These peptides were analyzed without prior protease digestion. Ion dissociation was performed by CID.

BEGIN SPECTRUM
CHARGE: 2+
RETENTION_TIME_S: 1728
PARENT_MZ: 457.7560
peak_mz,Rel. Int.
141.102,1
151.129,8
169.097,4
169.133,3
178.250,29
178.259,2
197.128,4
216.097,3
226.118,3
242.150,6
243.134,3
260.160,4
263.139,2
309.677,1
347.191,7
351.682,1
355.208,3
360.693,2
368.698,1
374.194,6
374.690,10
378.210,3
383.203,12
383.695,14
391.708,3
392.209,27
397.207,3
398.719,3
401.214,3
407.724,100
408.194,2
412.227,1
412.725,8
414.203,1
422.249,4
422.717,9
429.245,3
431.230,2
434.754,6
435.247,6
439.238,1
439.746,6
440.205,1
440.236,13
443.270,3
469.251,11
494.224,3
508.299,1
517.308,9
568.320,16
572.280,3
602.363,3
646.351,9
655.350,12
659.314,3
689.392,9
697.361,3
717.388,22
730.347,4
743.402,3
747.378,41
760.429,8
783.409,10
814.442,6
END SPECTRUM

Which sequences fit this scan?
GPASRVSQL, confident, 99%

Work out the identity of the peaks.
- 226.12: b3
- 242.15: y2-H2O
- 243.13: y2-NH3
- 260.16: y2
- 347.19: y3
- 383.20: b8-H2O(2+)
- 383.70: b8-NH3(2+)
- 392.21: b8(2+)
- 412.23: internal PASR
- 429.25: y8(2+)
- 469.25: b5
- 568.32: b6
- 602.36: y5
- 655.35: b7
- 689.39: y6
- 743.40: y7-NH3
- 760.43: y7
- 783.41: b8

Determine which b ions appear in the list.
b3, b5, b6, b7 and b8.

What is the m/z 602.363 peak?
The ion at m/z 602.363 is y5, corresponding to the last 5 residues (RVSQL), charge 1+.